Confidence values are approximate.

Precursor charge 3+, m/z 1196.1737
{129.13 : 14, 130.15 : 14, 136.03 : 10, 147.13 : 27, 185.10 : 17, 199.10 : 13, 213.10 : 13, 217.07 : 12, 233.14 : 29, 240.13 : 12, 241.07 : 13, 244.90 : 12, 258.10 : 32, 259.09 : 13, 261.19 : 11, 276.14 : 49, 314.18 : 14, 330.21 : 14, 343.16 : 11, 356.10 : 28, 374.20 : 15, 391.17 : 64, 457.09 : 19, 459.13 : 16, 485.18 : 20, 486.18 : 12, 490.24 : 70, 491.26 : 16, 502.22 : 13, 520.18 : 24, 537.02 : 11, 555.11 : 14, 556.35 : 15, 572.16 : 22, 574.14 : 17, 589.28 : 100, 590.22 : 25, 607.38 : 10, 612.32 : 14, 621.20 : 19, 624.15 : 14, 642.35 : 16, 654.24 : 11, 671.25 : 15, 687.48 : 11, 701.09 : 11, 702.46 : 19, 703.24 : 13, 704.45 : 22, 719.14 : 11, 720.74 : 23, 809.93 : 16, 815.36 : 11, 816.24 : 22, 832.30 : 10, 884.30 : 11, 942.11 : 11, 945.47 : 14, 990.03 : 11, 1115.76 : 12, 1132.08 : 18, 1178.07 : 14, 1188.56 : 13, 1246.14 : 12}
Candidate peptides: {"FLSSPSGNESVTTGS(+79.97)DYDEEEDDDDLIVVDEK": "20%", "FLSSPSGNES(+79.97)VTTGSDYDEEEDDDDLIVVDEK": "20%", "FLSSPS(+79.97)GNESVTTGSDYDEEEDDDDLIVVDEK": "20%", "FLSSPSGNESVT(+79.97)TGSDYDEEEDDDDLIVVDEK": "10%"}
These differ only in where the modification sits.
Measured neutral mass: 3585.499 Da
Assigned peaks (top candidate):
y(1)-H2O+: 129.13
Y immonium: 136.03
y(1)+: 147.13
a(2)+: 233.14
y(2)-H2O+: 258.10
b(2)+: 261.19
y(2)+: 276.14
b(3)-H2O+: 330.21
y(3)-NH3+: 374.20
y(3)+: 391.17
y(4)+: 490.24
y(4)+ M+1: 491.26
y(5)+: 589.28
y(5)+ M+1: 590.22
y(6)+: 702.46
b(12)-H2O+: 1188.56

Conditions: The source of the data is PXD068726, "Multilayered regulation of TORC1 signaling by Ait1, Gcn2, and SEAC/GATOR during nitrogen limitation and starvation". Sample source (organism): Saccharomyces cerevisiae. Digest: trypsin. What were the spectra measured on? Orbitrap Fusion Lumos. Fragment m/z values are accurate only to about 0.5.